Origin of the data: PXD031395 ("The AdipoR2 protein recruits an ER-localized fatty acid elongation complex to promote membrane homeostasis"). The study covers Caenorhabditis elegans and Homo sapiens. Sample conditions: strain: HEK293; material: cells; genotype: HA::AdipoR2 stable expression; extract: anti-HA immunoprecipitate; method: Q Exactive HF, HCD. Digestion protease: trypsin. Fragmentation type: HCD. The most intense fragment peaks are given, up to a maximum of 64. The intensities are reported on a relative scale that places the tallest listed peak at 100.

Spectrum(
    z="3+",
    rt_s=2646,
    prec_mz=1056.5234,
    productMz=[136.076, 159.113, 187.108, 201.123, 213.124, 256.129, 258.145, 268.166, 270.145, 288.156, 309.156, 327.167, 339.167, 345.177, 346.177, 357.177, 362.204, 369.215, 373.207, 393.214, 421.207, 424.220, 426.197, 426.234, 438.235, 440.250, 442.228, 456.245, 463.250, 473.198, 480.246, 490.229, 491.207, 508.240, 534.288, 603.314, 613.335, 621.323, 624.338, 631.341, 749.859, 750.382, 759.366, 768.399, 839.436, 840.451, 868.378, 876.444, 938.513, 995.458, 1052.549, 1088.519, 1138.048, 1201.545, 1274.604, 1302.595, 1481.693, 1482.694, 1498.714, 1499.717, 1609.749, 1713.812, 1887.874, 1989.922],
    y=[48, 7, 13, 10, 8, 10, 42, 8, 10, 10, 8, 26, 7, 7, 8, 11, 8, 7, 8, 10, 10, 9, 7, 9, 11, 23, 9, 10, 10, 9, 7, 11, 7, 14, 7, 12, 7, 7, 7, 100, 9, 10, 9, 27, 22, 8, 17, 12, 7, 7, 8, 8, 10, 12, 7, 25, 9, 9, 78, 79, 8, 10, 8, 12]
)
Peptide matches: {"SGLYSLSSVVSVTSSSQPVTC[Methylthio]NVAHPATNTK": "highly likely"}
Elemental formula: C133H219N37O48S2
Calculated monoisotopic mass: 3166.5275 Da
Share of listed intensity explained: 73%
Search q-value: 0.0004
Neutral mass: 3166.548 Da
Residues whose order the peaks leave open: S1-L3, S7-T13, S16-Q17, P18-V19, N29-K31
Peak annotations:
mz,ion
362.20,y3
463.25,y4
534.29,y5
631.34,y6
768.40,y7
839.44,y8
938.51,y9
1052.55,y10
1201.55,y11
1302.60,y12
1498.71,y14
749.86,y14++
1713.81,y16
1887.87,y18
258.15,b3
421.21,b4
508.24,b5
621.32,b6
345.18,y3-NH3
613.34,y6-H2O
750.38,y7-H2O
1481.69,y14-NH3
1609.75,y15-NH3
490.23,b5-H2O
603.31,b6-H2O
876.44,b9-H2O
393.21,a4
480.25,a5
159.11,internal SV-CO
187.11,internal SV
201.12,internal SL
270.15,internal PAT
288.16,internal SLS
373.21,internal SSVV
426.23,internal QPVT
136.08,imm. Y
1482.69,y14-NH3 isotope
1499.72,y14 isotope